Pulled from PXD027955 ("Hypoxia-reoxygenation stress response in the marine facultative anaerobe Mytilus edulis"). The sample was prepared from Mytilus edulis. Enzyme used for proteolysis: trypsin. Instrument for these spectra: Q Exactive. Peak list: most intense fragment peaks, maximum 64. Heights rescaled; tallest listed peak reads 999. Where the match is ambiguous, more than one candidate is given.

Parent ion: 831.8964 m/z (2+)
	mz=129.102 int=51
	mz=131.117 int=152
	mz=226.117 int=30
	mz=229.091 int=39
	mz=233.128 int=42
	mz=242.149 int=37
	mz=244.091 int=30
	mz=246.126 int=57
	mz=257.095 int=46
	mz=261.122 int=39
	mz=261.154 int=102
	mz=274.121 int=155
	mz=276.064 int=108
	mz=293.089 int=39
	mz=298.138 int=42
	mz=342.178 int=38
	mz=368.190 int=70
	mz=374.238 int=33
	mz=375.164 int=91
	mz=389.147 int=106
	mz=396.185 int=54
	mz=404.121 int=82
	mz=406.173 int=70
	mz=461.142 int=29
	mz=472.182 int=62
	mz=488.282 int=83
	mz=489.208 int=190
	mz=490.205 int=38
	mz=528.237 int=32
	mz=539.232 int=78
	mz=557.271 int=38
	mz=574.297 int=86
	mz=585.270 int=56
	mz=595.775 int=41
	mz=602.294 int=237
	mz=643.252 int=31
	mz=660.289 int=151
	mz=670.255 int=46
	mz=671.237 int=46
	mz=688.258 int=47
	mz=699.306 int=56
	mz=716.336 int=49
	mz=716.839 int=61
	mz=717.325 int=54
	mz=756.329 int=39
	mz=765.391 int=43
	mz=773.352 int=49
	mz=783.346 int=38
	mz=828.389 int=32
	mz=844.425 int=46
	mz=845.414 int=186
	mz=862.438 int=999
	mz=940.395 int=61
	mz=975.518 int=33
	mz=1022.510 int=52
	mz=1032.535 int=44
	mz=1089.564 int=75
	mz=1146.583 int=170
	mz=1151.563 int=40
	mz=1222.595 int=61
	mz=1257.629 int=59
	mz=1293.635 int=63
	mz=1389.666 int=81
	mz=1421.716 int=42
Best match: LC(+57.02)DQGGGIPYNNINK
Confidence: 0.99
Modified residues: carbamidomethylation on C2
Calculated monoisotopic mass: 1661.7832 Da
Precursor mass error: -2.9 ppm
Share of listed intensity explained: 63%
Backbone bonds with an ion: 11 of 14
Neutral mass: 1661.778 Da
Stretches of unproven order: L1-C2, Y10-N11, N14-K15
Assigned peaks:
261.154: y_2
374.238: y_3
488.282: y_4
765.391: y_6
862.438: y_7
975.518: y_8
1032.535: y_9
1089.564: y_10
1146.583: y_11
1389.666: y_13
274.121: b_2
389.147: b_3
129.102: y_1-H2O
845.414: y_7-NH3
670.255: b_7-H2O
671.237: b_7-NH3
783.346: b_8-H2O
246.126: a_2
229.091: int NN
233.128: int PY-CO
244.091: int DQ
261.122: int PY
276.064: int C(+57.02)D
342.178: int NNI
375.164: int PYN
404.121: int C(+57.02)DQ
461.142: int C(+57.02)DQG
489.208: int PYNN
602.294: int PYNNI
716.336: int PYNNIN